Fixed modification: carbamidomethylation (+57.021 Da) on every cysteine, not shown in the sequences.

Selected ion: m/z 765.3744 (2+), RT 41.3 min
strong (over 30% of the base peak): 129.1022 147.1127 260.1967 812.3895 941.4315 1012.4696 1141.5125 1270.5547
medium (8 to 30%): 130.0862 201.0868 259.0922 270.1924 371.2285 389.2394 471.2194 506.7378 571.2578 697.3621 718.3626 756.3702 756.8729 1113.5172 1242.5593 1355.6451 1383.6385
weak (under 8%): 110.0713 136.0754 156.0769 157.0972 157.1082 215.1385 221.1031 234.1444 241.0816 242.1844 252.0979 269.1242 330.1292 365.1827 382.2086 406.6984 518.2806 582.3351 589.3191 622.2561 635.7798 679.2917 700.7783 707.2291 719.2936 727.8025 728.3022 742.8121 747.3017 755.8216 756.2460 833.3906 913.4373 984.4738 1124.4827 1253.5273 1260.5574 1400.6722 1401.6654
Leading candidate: RLPSQDDEAEELK
Confidence: 99%
Competing matches: none found
Mods: none
Formula: C63H104N18O26
Theoretical neutral mass: 1528.7369 Da
Intensity explained: 87%
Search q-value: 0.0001
Observed mass: 1528.734 Da
Matched peaks:
129.1022,y1-18
130.0862,y1-17
147.1127,y1
201.0868,int(EA)
241.0816,int(EE-18)
242.1844,y2-18
259.0922,int(EE)
260.1967,y2
270.1924,b2
330.1292,int(EAE)
371.2285,y3-18
389.2394,y3
406.6984,b7^2+
471.2194,b8^2+
506.7378,b9^2+
518.2806,y4
571.2578,b10^2+
582.3351,b5
589.3191,y5
635.7798,b11^2+
697.3621,b6
718.3626,y6
756.3702,prec-18^2+
756.8729,prec-18^2+ iso1
812.3895,b7
833.3906,y7
913.4373,a8
941.4315,b8
984.4738,a9
1012.4696,b9
1113.5172,a10
1124.4827,b10-17
1141.5125,b10
1242.5593,a11
1253.5273,b11-17
1260.5574,y11
1270.5547,b11
1355.6451,a12
1383.6385,b12

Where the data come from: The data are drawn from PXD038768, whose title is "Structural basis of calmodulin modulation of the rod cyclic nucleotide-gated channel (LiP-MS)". The specimen is from Bos taurus. Experimental condition: material: rod outer segment membranes. Proteolytic enzyme: trypsin. For these measurements the instrument was Orbitrap Exploris 480 and fragmentation was done by HCD.